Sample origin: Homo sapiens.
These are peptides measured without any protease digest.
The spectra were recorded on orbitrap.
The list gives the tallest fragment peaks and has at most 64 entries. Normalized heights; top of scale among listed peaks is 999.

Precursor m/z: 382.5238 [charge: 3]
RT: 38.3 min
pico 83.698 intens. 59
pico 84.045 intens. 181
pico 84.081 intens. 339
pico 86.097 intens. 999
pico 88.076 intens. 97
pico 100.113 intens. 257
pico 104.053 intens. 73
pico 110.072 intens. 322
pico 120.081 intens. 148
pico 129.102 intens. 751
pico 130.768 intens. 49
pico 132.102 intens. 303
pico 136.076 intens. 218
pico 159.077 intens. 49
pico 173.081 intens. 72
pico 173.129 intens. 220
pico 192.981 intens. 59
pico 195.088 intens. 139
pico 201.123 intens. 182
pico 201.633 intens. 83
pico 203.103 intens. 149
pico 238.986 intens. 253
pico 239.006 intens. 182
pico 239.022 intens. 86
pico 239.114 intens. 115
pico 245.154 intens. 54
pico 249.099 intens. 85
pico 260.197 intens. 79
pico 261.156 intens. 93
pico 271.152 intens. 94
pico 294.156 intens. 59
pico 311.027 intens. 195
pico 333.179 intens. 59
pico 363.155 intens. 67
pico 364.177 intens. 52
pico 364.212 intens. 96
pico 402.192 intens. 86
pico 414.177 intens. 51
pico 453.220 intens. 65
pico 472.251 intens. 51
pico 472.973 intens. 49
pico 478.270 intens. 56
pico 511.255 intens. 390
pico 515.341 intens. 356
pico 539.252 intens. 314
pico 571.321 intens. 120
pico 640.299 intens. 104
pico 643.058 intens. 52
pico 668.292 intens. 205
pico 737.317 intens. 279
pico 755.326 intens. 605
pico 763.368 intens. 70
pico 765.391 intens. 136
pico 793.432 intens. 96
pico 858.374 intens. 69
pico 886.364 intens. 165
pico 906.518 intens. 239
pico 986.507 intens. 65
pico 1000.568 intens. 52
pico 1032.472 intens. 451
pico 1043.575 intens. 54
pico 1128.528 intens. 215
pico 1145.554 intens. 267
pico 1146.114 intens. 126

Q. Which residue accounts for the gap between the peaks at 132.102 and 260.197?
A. Gap: 128.095 | Match: lysine (K) | Residue mass: 128.095

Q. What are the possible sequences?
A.
* NRMHESMKL (99%)

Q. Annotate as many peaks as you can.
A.
86.097,immonium L/I
755.326,b6
511.255,a4
84.081,immonium K-NH3
110.072,immonium H
539.252,b4
132.102,y1
737.317,b6-H2O
1145.554,precursor
668.292,b5
84.045,immonium E-H2O
886.364,b7
640.299,a5
271.152,b2
402.192,b3
260.197,y2
104.053,immonium M
858.374,a7
478.270,y4
364.177,y6-NH3 2+

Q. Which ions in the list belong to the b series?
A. b2, b3, b4, b5, b6 and b7.

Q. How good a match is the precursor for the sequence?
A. Since the calculated m/z is 382.5233, the error works out to +1.3 ppm.

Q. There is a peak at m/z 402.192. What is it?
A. m/z: 402.192 | Ion: b3 | Description: the first 3 residues (NRM), charge 1+